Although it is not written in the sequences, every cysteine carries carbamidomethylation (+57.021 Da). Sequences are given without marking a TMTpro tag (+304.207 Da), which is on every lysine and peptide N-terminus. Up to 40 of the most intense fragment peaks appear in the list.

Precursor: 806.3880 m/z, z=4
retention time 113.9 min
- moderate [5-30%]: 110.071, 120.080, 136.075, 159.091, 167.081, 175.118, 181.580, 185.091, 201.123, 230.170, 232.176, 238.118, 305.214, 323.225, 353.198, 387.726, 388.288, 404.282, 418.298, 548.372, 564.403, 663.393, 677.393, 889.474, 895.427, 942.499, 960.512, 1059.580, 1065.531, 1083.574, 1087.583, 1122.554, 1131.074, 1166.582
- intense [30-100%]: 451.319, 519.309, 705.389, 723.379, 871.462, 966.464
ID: none found
Observed mass: 3221.523 Da

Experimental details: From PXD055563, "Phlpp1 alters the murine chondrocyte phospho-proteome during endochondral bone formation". The sample comes from Mus musculus. Experimental condition: material: chondrocytes; extract: total protein (unenriched); fraction: 05. Enzyme used for proteolysis: trypsin. MS used: Orbitrap Fusion Lumos.